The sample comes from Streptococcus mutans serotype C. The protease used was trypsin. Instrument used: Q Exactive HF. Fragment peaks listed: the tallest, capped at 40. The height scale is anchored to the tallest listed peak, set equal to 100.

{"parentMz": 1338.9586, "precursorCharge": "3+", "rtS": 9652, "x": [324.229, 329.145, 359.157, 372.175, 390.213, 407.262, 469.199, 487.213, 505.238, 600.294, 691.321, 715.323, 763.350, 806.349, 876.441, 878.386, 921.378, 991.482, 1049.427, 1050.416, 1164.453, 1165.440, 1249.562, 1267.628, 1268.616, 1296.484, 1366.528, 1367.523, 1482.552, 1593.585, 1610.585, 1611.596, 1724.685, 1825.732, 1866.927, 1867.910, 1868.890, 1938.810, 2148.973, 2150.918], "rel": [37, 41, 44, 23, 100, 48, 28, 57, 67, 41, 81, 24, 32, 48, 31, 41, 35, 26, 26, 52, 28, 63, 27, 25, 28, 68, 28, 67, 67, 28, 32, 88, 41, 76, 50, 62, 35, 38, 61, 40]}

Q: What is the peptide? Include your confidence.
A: SAAEQIDYIEELVNKYPIITIEDAMDEN[+0.9840]DWDGWK (prob. 99%)

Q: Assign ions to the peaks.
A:
390.213  y3
505.238  y4
691.321  y5
806.349  y6
921.378  y7
1050.416  y8
1165.440  y9
1296.484  y10
1367.523  y11
1482.552  y12
1611.596  y13
1724.685  y14
1825.732  y15
1938.810  y16
2148.973  y18
359.157  b4
487.213  b5
600.294  b6
715.323  b7
878.386  b8
991.482  b9
1249.562  b11
1866.927  b16
1593.585  y13-H2O
469.199  b5-H2O
324.229  int PII
329.145  int AEQ
372.175  int IEE